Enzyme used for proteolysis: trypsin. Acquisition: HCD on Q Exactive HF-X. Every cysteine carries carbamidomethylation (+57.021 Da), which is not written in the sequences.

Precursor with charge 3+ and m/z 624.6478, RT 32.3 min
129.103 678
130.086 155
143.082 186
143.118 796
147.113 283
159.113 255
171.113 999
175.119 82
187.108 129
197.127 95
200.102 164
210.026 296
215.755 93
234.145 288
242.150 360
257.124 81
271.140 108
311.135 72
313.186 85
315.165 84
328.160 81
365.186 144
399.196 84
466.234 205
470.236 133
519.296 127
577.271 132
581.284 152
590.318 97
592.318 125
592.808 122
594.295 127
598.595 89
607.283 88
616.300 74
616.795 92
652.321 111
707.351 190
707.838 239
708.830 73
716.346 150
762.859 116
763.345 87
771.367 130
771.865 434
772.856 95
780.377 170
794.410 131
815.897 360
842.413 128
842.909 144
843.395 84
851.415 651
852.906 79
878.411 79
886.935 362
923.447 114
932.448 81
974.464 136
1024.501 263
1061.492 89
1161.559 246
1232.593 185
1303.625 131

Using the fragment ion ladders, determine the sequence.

The neutral mass of the precursor (m/z 624.6478, 3+) is 1870.922 Da.

The y ions, taken from the C-terminus, build up from water plus a proton (19.018):
y1 147.113: +128.095 = K
y2 234.145: +87.032 = S
y3 365.186: +131.041 = M
y4 466.234: +101.048 = T
y5 594.295: +128.061 = Q
y7 794.410: +200.115 = maybe L/I + S, or T + V; order not shown
y8 923.447: +129.037 = E
y9 1024.501: +101.054 = T
y10 1161.559: +137.058 = H
y11 1232.593: +71.034 = A
y12 1303.625: +71.032 = A
From the last y ion up to MH+: 568.30 = residues not identified by this step

b series, reading in from the N-terminus, initial value a proton (1.007):
b2 171.113: +170.106 = maybe A + V, or G + L/I; order not shown
b3 242.150: +71.037 = A
b4 313.186: +71.036 = A

b 313.186 plus y 1303.625 differs from the neutral mass plus two protons by 256.13 = a mass that would fit Q + Q

These singly charged ions give only part of the sequence: <gap 170.106>AA<gap 256.13>AAHTE<gap 200.115>QTMSK.

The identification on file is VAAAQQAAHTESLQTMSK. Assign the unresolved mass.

170.106 = VA (calculated 170.106)
256.13 = QQ (calculated 256.117)
200.115 = SL (calculated 200.116)
Whole peptide: calculated 1870.921 Da, measured 1870.922.

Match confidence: 0.99
What each peak is:
y1-H2O 129.103
y1-NH3 130.086
internal AA 143.082
a2 143.118
y1 147.113
b2 171.113
internal AQ 200.102
y2 234.145
b3 242.150
internal QQ 257.124
internal AAQ 271.140
b4 313.186
internal AQQ 328.160
y3 365.186
y4 466.234
y5-NH3 577.271
y10²⁺ 581.284
y5 594.295
y11²⁺ 616.795
y12²⁺ 652.321
y13-H2O²⁺ 707.351
y13-NH3²⁺ 707.838
y13²⁺ 716.346
y14-H2O²⁺ 771.367
y14-NH3²⁺ 771.865
y14²⁺ 780.377
y7 794.410
y15²⁺ 815.897
y16-H2O²⁺ 842.413
y16-NH3²⁺ 842.909
y16²⁺ 851.415
y17²⁺ 886.935
y8 923.447
y9 1024.501
b11-NH3 1061.492
y10 1161.559
y11 1232.593
y12 1303.625